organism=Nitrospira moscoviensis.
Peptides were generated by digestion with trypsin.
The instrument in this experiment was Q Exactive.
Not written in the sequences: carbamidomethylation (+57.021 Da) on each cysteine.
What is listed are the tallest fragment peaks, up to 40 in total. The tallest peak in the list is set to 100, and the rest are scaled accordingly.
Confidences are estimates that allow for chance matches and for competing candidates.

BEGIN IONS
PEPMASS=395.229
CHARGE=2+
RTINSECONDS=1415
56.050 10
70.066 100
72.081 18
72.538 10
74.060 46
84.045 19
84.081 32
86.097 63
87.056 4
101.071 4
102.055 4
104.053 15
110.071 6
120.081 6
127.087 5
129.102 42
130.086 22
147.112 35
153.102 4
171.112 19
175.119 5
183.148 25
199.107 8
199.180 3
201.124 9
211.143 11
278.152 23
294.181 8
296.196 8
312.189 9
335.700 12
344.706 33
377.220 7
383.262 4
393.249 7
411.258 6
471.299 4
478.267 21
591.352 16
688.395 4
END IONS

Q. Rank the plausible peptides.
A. TPLTVMK, 99%

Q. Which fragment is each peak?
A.
* 147.112 = y1
* 278.152 = y2
* 377.220 = y3
* 478.267 = y4
* 591.352 = y5
* 344.706 = y6^2
* 199.107 = b2
* 312.189 = b3
* 129.102 = y1-18
* 130.086 = y1-17
* 335.700 = y6-18^2
* 294.181 = b3-18
* 74.060 = a1
* 171.112 = a2
* 183.148 = internal-PL-28
* 201.124 = internal-TV
* 211.143 = internal-PL
* 411.258 = internal-PLTV
* 70.066 = P immonium
* 72.081 = V immonium
* 84.081 = K-17 immonium
* 86.097 = L/I immonium
* 104.053 = M immonium

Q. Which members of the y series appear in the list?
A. y1, y2, y3, y4, y5 and y6.

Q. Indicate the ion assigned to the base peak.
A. The signal at m/z 70.066 corresponds to P immonium, namely the immonium ion of proline.

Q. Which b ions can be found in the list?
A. b2 and b3.